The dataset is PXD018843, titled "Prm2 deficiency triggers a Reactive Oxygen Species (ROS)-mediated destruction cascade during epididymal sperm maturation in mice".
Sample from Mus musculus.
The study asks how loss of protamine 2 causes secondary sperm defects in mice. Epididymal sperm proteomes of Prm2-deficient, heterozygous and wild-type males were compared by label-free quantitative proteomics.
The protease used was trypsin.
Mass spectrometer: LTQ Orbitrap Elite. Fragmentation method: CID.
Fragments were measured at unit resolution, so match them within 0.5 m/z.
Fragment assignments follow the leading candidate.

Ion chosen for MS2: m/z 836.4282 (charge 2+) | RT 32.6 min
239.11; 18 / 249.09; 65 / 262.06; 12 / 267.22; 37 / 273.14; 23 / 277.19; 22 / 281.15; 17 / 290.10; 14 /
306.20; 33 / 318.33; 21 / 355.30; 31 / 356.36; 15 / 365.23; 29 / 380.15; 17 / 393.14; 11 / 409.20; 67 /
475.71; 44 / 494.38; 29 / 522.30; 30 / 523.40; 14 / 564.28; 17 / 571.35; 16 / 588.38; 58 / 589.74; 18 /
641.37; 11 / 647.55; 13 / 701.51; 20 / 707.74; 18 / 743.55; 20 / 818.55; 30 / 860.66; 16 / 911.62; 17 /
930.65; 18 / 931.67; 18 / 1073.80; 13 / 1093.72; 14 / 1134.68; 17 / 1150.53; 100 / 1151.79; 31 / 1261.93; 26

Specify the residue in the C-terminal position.
R, that is, arginine.

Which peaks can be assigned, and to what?
y2+ +DR	290.10
y5+ +IAN	588.38
y6+ +I	701.51
y8+ +TQ	930.65
y9+ +Y	1093.72
y10+ +G	1150.53
b4+	393.14
b5+ +E	522.30
y2-NH3+	273.14
y5-NH3+	571.35
a4+	365.23
a5+	494.38
b5+ isotope	523.40

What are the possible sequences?
IAAHEGYTQIIANDR
Reliability: firm

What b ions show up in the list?
b4 and b5.

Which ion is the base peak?
What appears at m/z 1150.53 is y10+, namely the last 10 residues (GYTQIIANDR), charge 1+.

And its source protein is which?
Protein Flattop (Cfap126, Q6P8X9), residues 32 to 46.